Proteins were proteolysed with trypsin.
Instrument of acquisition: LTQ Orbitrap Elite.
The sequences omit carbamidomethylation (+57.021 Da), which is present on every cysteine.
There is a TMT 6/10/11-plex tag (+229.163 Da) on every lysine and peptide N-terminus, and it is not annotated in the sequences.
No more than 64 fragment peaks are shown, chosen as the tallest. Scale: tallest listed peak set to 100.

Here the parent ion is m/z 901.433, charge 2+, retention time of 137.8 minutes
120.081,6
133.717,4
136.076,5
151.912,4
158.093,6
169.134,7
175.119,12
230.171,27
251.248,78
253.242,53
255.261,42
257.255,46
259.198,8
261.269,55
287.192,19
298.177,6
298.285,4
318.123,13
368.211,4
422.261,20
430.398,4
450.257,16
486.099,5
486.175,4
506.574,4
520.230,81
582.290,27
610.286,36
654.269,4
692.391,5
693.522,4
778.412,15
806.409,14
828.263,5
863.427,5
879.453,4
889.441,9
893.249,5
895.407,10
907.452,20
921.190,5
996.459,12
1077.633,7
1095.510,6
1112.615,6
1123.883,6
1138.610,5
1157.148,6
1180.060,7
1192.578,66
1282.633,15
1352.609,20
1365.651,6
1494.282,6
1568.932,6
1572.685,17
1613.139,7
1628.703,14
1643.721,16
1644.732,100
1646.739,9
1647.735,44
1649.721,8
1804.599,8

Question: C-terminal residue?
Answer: R (arginine).

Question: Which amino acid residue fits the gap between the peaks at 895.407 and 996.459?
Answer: The peaks are 101.052 apart, matching threonine (T) with residue mass 101.048.

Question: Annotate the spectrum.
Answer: y1 = 175.119, y4 = 520.230, y7 = 895.407, y8 = 996.459, y10 = 1192.578, y11 = 1352.609, b1 = 287.192, b2 = 450.257, b3 = 610.286, b5 = 806.409, b6 = 907.452, b9 = 1282.633, y1-NH3 = 158.093, y2-NH3 = 318.123, b6-H2O = 889.441, a1 = 259.198, a2 = 422.261, a3 = 582.290, a5 = 778.412, internal PVT = 298.177, imm F = 120.081, imm Y = 136.076, cleaved tag = 230.171

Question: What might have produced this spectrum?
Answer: GYCPVTFLDGQCR
Confidence: confident
Alternatives: none

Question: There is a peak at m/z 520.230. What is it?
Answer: Ion: y4. m/z: 520.230. Corresponds to the last 4 residues (GQCR), charge 1+.

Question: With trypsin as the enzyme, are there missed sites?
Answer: Missed cleavages: none.

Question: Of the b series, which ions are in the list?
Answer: b1, b2, b3, b5, b6 and b9.